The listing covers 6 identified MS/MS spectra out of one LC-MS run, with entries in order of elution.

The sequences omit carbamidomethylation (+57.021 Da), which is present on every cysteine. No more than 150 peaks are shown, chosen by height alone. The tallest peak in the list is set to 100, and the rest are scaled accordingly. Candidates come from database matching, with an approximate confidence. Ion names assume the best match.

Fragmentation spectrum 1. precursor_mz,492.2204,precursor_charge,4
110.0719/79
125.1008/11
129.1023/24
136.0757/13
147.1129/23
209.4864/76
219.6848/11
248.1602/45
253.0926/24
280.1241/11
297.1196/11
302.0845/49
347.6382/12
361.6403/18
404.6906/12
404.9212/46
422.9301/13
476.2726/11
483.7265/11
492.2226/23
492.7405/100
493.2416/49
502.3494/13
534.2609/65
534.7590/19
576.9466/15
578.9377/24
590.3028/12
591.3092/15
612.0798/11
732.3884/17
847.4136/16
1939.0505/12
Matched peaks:
147.1129: y1
248.1602: y2
476.2726: y4
534.2609: y9++
129.1023: y1-H2O
492.2226: precursor++++
110.0719: imm. H
534.7590: y9++ M+1
Suggested sequence: M(+15.99)EDHQELPENHNVETK
Certainty: 90%
Could also be: none in contention
Calculated monoisotopic mass: 1964.8534 Da
Neutral mass: 1964.852 Da

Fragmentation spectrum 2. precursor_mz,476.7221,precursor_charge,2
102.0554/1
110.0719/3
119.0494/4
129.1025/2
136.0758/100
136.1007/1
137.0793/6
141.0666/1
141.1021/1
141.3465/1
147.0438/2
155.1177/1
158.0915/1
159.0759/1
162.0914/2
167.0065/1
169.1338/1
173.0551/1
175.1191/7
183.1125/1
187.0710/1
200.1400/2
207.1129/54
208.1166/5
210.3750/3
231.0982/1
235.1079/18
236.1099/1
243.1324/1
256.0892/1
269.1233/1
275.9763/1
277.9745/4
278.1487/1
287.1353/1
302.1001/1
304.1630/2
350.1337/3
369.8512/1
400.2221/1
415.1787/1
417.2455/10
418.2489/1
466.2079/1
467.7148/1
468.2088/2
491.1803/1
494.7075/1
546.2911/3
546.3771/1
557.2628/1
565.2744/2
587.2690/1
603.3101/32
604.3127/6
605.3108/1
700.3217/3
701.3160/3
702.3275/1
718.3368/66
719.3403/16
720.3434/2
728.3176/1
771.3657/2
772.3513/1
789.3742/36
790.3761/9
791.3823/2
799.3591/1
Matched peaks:
175.1191: y1
304.1630: y2
417.2455: y3
546.2911: y4
603.3101: y5
718.3368: y6
789.3742: y7
235.1079: b2
350.1337: b3
158.0915: y1-NH3
287.1353: y2-NH3
400.2221: y3-NH3
700.3217: y6-H2O
701.3160: y6-NH3
771.3657: y7-H2O
772.3513: y7-NH3
207.1129: a2
467.7148: precursor-H2O++
468.2088: precursor-NH3++
159.0759: internal AD-CO
173.0551: internal DG
187.0710: internal AD
243.1324: internal EL
302.1001: internal DGE
102.0554: imm. E
136.0758: imm. Y
137.0793: imm. Y M+1
208.1166: a2 M+1
236.1099: b2 M+1
418.2489: y3 M+1
604.3127: y5 M+1
605.3108: y5 M+2
719.3403: y6 M+1
720.3434: y6 M+2
790.3761: y7 M+1
791.3823: y7 M+2
Suggested sequence: YADGELER
Certainty: 99%
Could also be: none in contention
Calculated monoisotopic mass: 951.4298 Da
Neutral mass: 951.430 Da

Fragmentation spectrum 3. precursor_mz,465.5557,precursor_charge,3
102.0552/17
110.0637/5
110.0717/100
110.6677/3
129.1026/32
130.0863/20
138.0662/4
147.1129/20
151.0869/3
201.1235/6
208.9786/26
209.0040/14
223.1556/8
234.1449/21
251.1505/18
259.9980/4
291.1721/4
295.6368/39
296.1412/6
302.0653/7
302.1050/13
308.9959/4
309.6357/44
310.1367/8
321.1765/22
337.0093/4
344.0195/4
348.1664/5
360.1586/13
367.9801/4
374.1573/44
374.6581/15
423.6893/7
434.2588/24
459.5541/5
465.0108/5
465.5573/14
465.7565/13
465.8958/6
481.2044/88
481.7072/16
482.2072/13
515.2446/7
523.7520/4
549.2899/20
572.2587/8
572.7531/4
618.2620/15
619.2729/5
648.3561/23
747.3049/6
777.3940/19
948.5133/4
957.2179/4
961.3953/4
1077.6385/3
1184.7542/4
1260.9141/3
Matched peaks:
147.1129: y1
234.1449: y2
321.1765: y3
434.2588: y4
549.2899: y5
648.3561: y6
777.3940: y7
515.2446: y9++
572.7531: y10++
251.1505: b2
481.2044: b4
618.2620: b5
309.6357: b5++
747.3049: b6
374.1573: b6++
423.6893: b7++
961.3953: b8
129.1026: y1-H2O
130.0863: y1-NH3
348.1664: b3-H2O
572.2587: b10-H2O++
223.1556: a2
459.5541: precursor-H2O+++
465.5573: precursor+++
201.1235: internal IS
102.0552: imm. E
110.0717: imm. H
310.1367: b5++ M+1
374.6581: b6++ M+1
465.8958: precursor+++ M+1
482.2072: b4 M+1
Suggested sequence: HLDDHEVDISSK
Certainty: 99%
Could also be: none in contention
Calculated monoisotopic mass: 1393.6474 Da
Neutral mass: 1393.645 Da

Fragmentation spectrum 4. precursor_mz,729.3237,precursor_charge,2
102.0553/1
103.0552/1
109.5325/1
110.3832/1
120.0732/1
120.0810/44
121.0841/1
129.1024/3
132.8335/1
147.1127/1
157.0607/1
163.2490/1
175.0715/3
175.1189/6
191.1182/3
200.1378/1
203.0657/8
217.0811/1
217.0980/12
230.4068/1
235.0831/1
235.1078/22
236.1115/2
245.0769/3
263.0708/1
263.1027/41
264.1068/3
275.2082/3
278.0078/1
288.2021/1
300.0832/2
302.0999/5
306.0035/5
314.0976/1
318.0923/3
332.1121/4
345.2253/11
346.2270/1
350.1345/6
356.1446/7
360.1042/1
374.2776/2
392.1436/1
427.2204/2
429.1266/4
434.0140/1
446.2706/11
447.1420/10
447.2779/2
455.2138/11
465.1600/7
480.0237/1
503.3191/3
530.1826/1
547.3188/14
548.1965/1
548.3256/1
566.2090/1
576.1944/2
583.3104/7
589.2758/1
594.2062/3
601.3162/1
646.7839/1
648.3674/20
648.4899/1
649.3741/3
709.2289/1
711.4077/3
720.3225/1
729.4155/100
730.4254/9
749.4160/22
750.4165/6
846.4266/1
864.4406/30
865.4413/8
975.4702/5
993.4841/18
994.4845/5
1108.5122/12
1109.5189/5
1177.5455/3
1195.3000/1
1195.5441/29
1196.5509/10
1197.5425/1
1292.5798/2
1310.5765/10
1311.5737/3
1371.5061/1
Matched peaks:
175.1189: y1
288.2021: y2
345.2253: y3
446.2706: y4
547.3188: y5
648.3674: y6
749.4160: y7
864.4406: y8
993.4841: y9
1108.5122: y10
1195.5441: y11
1310.5765: y12
263.1027: b2
350.1345: b3
465.1600: b4
594.2062: b5
709.2289: b6
846.4266: y8-H2O
975.4702: y9-H2O
1177.5455: y11-H2O
589.2758: y11-H2O++
646.7839: y12-H2O++
576.1944: b5-H2O
235.1078: a2
566.2090: a5
720.3225: precursor-H2O++
175.0715: internal DS-CO
203.0657: internal DS
217.0811: internal DT
245.0769: internal DE
300.0832: internal DSD-H2O
318.0923: internal DSD
360.1042: internal DED
102.0553: imm. E
120.0810: imm. F
121.0841: imm. F M+1
236.1115: a2 M+1
264.1068: b2 M+1
346.2270: y3 M+1
447.2779: y4 M+1
548.3256: y5 M+1
649.3741: y6 M+1
750.4165: y7 M+1
865.4413: y8 M+1
994.4845: y9 M+1
1109.5189: y10 M+1
1196.5509: y11 M+1
1311.5737: y12 M+1
Suggested sequence: FDSDEDTTTTGLR
Certainty: 99%
Could also be: none in contention
Calculated monoisotopic mass: 1456.6318 Da
Neutral mass: 1456.633 Da

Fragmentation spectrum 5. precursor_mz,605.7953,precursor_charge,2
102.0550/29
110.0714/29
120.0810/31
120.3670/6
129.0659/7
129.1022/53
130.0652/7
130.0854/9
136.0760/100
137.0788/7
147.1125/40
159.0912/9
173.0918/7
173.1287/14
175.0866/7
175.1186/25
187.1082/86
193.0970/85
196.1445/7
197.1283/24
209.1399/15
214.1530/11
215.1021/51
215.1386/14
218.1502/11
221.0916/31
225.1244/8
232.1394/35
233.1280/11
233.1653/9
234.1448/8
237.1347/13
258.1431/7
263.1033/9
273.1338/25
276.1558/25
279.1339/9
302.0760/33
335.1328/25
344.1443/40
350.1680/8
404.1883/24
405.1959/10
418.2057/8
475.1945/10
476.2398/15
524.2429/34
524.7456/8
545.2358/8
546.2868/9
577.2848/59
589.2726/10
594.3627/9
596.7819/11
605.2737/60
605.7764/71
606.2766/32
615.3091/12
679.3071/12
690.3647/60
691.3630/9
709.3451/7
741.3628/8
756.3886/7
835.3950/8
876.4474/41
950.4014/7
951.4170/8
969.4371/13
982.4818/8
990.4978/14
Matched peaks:
147.1125: y1
276.1558: y2
476.2398: y4
577.2848: y5
690.3647: y6
876.4474: y7
990.4978: y8
221.0916: b2
335.1328: b3
129.1022: y1-H2O
130.0854: y1-NH3
258.1431: y2-H2O
193.0970: a2
596.7819: precursor-H2O++
102.0550: imm. E
136.0760: imm. Y
159.0912: imm. W
137.0788: imm. Y M+1
691.3630: y6 M+1
Suggested sequence: GYNWITAEEK
Certainty: 90%
Could also be: none in contention
Calculated monoisotopic mass: 1209.5666 Da
Neutral mass: 1209.576 Da

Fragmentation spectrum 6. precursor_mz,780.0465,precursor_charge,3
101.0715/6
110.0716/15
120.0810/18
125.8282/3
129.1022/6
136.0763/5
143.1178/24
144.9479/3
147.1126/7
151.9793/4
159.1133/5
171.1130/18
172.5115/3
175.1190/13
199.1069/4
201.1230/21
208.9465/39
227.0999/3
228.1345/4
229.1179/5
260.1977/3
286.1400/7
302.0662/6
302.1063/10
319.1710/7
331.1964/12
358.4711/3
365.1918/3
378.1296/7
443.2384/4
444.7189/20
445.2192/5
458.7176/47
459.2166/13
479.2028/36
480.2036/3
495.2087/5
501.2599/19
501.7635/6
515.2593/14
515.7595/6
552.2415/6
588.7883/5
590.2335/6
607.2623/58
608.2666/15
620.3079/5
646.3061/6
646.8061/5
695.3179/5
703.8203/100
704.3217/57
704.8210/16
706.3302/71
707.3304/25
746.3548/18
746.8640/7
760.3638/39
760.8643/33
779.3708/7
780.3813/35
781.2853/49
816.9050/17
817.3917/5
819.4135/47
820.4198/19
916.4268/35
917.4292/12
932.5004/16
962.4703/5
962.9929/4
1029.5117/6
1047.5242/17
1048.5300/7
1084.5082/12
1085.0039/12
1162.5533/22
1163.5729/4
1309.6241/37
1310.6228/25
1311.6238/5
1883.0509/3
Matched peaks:
175.1190: y1
319.1710: y3
479.2028: y4
607.2623: y5
706.3302: y6
819.4135: y7
932.5004: y8
1047.5242: y9
1162.5533: y10
1309.6241: y11
962.4703: y16++
1084.5082: y18++
171.1130: b2
286.1400: b3
552.2415: b5
916.4268: b8
458.7176: b8++
1029.5117: b9
515.2593: b9++
588.7883: b10++
646.3061: b11++
703.8203: b12++
760.3638: b13++
816.9050: b14++
590.2335: y5-NH3
143.1178: a2
201.1230: internal DL-CO
228.1345: internal LN
229.1179: internal DL
365.1918: internal HLN
378.1296: internal FDD
101.0715: imm. Q
110.0716: imm. H
120.0810: imm. F
459.2166: b8++ M+1
480.2036: y4 M+1
515.7595: b9++ M+1
608.2666: y5 M+1
646.8061: b11++ M+1
704.3217: b12++ M+1
704.8210: b12++ M+2
707.3304: y6 M+1
760.8643: b13++ M+1
820.4198: y7 M+1
917.4292: b8 M+1
1048.5300: y9 M+1
1085.0039: y18++ M+1
1310.6228: y11 M+1
1311.6238: y11 M+2
Suggested sequence: AVDEHLNHIFDDLLVQCGSR
Certainty: 99%
Could also be: none in contention
Calculated monoisotopic mass: 2337.1172 Da
Neutral mass: 2337.118 Da

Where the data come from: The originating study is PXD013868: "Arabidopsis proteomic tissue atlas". Organism of origin: Arabidopsis thaliana. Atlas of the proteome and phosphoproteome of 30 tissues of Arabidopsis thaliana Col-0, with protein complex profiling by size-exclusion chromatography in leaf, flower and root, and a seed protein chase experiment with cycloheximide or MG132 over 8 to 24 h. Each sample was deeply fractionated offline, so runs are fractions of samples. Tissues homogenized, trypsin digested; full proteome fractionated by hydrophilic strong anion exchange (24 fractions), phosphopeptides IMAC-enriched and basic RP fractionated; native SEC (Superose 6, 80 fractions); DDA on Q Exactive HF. Sample details: strain: Columbia-0; genotype: wild type. Proteins were subjected to digestion with trypsin. Mass spectrometer Q Exactive HF, fragmentation HCD.